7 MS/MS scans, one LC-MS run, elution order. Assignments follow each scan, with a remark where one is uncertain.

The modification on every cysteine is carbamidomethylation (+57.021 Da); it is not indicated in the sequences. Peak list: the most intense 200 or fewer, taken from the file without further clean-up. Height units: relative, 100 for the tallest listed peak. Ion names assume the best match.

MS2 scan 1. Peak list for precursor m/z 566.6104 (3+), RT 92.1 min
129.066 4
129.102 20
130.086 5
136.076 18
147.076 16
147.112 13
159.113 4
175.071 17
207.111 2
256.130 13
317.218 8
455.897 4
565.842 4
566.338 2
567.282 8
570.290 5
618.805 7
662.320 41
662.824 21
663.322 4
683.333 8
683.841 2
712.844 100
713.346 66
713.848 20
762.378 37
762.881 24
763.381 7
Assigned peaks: 147.112 (y1), 317.218 (y3), 159.113 (y3++), 618.805 (y11++), 662.320 (y12++), 712.844 (y13++), 762.378 (y14++), 175.071 (b2), 129.102 (y1-H2O), 130.086 (y1-NH3), 256.130 (b3-H2O), 147.076 (a2), 136.076 (imm(Y)), 662.824 (y12++ M+1), 663.322 (y12++ M+2), 713.346 (y13++ M+1), 713.848 (y13++ M+2), 762.881 (y14++ M+1), 763.381 (y14++ M+2)
Putative peptide: SSVTSYRGPGMEEGLK
Conf.: 0.90
Theoretical neutral mass: 1696.8090 Da
Bonds covered: 6 of 15
Source protein: 2-dehydro-3-deoxyphosphooctonate aldolase 1 (kdsA1, Q88MG0)

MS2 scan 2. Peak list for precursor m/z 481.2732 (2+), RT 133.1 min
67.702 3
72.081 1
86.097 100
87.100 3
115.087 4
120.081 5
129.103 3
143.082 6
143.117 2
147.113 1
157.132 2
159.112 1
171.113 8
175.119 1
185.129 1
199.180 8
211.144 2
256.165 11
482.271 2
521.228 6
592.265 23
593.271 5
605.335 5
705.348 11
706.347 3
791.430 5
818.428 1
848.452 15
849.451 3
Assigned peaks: 147.113 (y1), 605.335 (y5), 791.430 (y7), 848.452 (y8), 171.113 (b2), 129.103 (y1-H2O), 143.117 (a2), 72.081 (imm(V)), 86.097 (imm(L/I)), 87.100 (imm(L/I) M+1), 849.451 (y8 M+1)
Putative peptide: IGSVMDVIK
Conf.: 0.80
Other possibilities: something unlisted, probability 0.20
Further peaks fit a co-eluting peptide: AALIAWCR, charge 2, m/z 480.76; its peaks: 143.082 (b2), 175.119 (y1), 256.165 (b3), 521.228 (y3), 592.265 (y4), 705.348 (y5), 818.428 (y6)

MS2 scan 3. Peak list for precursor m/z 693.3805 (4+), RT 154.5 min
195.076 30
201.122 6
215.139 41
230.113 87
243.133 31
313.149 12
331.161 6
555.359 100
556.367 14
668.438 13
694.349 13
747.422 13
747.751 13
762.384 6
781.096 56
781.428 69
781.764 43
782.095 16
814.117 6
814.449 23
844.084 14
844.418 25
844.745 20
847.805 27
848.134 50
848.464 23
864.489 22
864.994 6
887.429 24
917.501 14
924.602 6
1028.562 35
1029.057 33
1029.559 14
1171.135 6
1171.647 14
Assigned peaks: 555.359 (y5), 668.438 (y6), 924.602 (y8), 864.489 (y15++), 1028.562 (y18++), 747.422 (y20+++), 1171.135 (y21++), 781.096 (y21+++), 814.117 (y22+++), 847.805 (y23+++), 230.113 (b2), 331.161 (b3), 762.384 (b14++), 313.149 (b3-H2O), 201.122 (TV internal), 215.139 (IE-CO internal), 243.133 (IE internal), 556.367 (y5 M+1), 747.751 (y20+++ M+1), 781.428 (y21+++ M+1), 781.764 (y21+++ M+2), 782.095 (y21+++ M+3), 848.134 (y23+++ M+1), 848.464 (y23+++ M+2), 864.994 (y15++ M+1), 1029.057 (y18++ M+1), 1029.559 (y18++ M+2), 1171.647 (y21++ M+1)
Putative peptide: TQTVTAIEQAHLMVHADQKIPAVLR
Conf.: 0.90
Theoretical neutral mass: 2769.4960 Da
Bonds covered: 10 of 24
Source protein: ATP-dependent RNA helicase DeaD (deaD, Q88LR1)

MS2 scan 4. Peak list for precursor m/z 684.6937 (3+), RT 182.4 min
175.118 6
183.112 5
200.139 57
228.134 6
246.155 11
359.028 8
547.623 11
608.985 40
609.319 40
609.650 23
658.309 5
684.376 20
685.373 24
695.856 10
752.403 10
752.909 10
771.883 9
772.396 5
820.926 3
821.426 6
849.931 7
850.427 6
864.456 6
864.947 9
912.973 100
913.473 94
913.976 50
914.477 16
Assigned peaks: 175.118 (y1), 246.155 (y2), 695.856 (y11++), 752.403 (y12++), 820.926 (y13++), 864.456 (y14++), 912.973 (y15++), 608.985 (y15+++), 228.134 (b2), 200.139 (a2), 609.319 (y15+++ M+1), 609.650 (y15+++ M+2), 752.909 (y12++ M+1), 913.473 (y15++ M+1), 913.976 (y15++ M+2), 914.477 (y15++ M+3)
Putative peptide: NLPSHLMRFPELLEEAR
Conf.: 0.90
Theoretical neutral mass: 2051.0622 Da
Bonds covered: 7 of 16
Source protein: Nucleotide-binding protein PP_0949 (PP_0949, Q88PA1)

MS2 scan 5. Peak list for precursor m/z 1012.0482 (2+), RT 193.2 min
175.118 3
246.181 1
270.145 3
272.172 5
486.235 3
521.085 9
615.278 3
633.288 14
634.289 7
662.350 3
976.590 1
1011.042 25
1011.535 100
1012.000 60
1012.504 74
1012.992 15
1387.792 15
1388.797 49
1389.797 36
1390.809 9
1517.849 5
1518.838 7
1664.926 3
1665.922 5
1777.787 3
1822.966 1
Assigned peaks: nothing assigned
Putative peptide: unknown

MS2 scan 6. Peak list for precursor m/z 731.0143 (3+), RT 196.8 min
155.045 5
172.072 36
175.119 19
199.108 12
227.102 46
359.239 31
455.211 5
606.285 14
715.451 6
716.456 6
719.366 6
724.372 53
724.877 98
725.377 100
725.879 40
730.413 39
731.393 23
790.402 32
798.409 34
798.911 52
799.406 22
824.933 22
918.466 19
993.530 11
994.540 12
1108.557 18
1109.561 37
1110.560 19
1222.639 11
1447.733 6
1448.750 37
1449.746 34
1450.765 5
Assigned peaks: nothing assigned
Putative peptide: unassigned

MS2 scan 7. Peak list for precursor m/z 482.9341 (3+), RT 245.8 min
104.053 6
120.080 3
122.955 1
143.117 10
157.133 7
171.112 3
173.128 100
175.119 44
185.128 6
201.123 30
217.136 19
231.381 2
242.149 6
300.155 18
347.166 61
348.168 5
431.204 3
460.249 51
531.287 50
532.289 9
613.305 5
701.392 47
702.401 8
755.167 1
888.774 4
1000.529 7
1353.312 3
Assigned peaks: nothing assigned
Putative peptide: unidentified

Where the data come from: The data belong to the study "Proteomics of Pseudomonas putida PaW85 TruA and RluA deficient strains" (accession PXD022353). Sample source (organism): Pseudomonas putida KT2440. Cleaved with trypsin. The data come from LTQ Orbitrap XL.